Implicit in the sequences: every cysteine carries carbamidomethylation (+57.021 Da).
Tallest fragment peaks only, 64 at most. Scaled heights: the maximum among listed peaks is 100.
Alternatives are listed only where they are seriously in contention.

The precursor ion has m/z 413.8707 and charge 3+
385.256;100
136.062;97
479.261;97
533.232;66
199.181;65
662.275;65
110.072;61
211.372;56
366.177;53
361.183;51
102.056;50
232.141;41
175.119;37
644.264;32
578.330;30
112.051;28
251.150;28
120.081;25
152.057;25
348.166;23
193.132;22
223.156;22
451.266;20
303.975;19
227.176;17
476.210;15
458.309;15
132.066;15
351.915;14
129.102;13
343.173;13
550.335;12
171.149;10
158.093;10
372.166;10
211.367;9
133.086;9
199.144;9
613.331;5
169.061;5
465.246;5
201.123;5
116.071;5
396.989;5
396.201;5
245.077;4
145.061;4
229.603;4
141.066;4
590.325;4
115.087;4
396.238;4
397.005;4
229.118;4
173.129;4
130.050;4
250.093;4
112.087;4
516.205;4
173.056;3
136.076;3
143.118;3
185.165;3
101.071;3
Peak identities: 102.056: E immonium | 110.072: H immonium | 112.087: R-NH3 immonium | 145.061: GD-CO internal | 158.093: y1-NH3 | 173.056: GD internal | 175.119: y1 | 201.123: ID-CO internal | 223.156: a2 | 229.118: ID internal | 229.603: y4-H2O²⁺ | 232.141: y2 | 245.077: DE internal | 251.150: b2 | 343.173: y3-H2O | 348.166: b3-H2O | 361.183: y3 | 366.177: b3 | 372.166: y7-H2O²⁺ | 451.266: a4 | 476.210: y4 | 479.261: b4 | 516.205: y5-NH3 | 533.232: y5 | 550.335: a5 | 578.330: b5 | 644.264: y6-H2O | 662.275: y6
Peptide candidates:
1) HIDLVEGDEGR, almost certain, 99%
PTMs: none | Calculated monoisotopic mass: 1238.5891 Da | Mass error: +0.9 ppm | Matched intensity: 55% | Bonds covered: 9 of 10 | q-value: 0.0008 | Protein match: Hexokinase-1 (Hk1, P17710) | Position in protein: 300-310 | Order taken from the database: H1-I2

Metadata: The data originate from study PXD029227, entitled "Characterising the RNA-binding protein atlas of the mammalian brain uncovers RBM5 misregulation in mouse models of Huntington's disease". Sample: Mus musculus. Digest: trypsin. Fragmentation: HCD.